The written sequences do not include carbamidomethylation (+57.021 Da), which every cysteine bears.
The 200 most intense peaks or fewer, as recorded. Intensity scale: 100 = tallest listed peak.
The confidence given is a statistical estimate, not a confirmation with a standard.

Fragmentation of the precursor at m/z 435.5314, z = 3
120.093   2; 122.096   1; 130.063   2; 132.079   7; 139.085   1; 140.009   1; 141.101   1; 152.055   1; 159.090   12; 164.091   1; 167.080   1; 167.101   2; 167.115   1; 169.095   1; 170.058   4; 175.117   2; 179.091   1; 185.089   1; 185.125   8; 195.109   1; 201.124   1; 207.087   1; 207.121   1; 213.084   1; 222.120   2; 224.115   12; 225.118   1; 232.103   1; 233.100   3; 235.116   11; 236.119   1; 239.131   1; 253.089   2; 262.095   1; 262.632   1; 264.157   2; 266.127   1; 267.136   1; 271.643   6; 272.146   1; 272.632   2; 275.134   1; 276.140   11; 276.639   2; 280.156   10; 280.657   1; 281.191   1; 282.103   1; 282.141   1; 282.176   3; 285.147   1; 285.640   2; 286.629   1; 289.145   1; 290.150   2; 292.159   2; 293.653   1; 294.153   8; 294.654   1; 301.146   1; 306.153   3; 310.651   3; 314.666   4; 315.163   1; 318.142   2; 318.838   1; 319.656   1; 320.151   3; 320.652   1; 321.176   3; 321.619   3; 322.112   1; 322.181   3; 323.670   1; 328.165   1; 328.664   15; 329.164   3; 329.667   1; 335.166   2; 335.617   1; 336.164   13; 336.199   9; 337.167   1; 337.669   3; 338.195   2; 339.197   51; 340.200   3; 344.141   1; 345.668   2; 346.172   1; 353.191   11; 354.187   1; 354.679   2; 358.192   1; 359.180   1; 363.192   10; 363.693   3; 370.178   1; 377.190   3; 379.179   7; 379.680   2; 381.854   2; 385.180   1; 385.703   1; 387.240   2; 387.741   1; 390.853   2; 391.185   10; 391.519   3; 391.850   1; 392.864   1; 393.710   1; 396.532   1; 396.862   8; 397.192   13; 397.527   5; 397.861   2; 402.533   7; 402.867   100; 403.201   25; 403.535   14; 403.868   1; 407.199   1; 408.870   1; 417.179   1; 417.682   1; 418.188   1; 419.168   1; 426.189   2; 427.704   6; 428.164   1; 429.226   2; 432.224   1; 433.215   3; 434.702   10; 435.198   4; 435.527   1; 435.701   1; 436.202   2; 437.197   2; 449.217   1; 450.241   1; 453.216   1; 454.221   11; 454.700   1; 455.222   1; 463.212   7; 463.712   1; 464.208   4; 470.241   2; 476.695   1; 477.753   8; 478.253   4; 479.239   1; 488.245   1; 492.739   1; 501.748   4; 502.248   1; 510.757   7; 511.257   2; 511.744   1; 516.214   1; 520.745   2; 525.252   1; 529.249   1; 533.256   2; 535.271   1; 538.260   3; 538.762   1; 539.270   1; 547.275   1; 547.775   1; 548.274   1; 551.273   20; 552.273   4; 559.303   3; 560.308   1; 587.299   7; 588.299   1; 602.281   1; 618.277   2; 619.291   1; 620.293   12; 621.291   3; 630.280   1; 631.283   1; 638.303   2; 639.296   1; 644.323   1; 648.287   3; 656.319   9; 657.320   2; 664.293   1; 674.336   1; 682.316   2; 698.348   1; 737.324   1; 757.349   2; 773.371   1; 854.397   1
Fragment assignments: imm. W at 159.090, y1-18 at 167.115, internal PD-28 at 185.089, y1 at 185.125, internal PH-28 at 207.121, internal PD at 213.084, internal PH at 235.116, internal PH iso1 at 236.119, y5-18^2 at 267.136, y5^2 at 276.140, y5^2 iso1 at 276.639, y2 at 282.176, b4-18^2 at 285.147, b4-17^2 at 285.640, b4^2 at 294.153, b4^2 iso1 at 294.654, y6-98^2 at 310.651, b5-98^2 at 328.664, b5-98^2 iso1 at 329.164, b5-98^2 iso2 at 329.667, b2-17 at 336.164, b2-17 iso1 at 337.167, y3 at 339.197, y3 iso1 at 340.200, b2 at 353.191, b6-98^2 at 377.190, y7-98^2 at 379.179, y7-98^2 iso1 at 379.680, prec-98^3 at 402.867, prec-98^3 iso1 at 403.201, prec-98^3 iso2 at 403.535, prec-98^3 iso3 at 403.868, y8-98^2 at 427.704, y7^2 at 428.164, b3-17 at 433.215, prec^3 at 435.527, y4-17 at 437.197, b3 at 450.241, y4 at 454.221, y4 iso1 at 455.222, b8-98^2 at 463.212, b8-98^2 iso1 at 463.712, y8^2 at 476.695, y9-98^2 at 510.757, y9-98^2 iso1 at 511.257, y5 at 551.273, y5 iso1 at 552.273, a4 at 559.303, a4 iso1 at 560.308, b4 at 587.299, b4 iso1 at 588.299, y6-98 at 620.293, y6-98 iso1 at 621.291, b5-98 at 656.319, b5-98 iso1 at 657.320, y7-98 at 757.349, y8-98 at 854.397
Potential peptides:
1. WR[Label:13C(6)15N(4)]PHS[Phospho]PDGPR[Label:13C(6)15N(4)] | very high
Molecular formula: C41[13C]12H78N11[15N]8O17P; Calculated mass: 1303.5726 Da; Precursor error: -0.2 ppm; Matched intensity: 58%; Bonds covered: 8 of 9; Protein match: GRB10-interacting GYF protein 2 (GIGYF2, Q6Y7W6); Observed mass: 1303.572 Da

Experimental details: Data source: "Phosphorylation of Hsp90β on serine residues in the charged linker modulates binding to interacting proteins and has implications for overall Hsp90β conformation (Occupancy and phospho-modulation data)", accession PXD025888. Material from Homo sapiens was analysed. What were the spectra measured on? Orbitrap Fusion.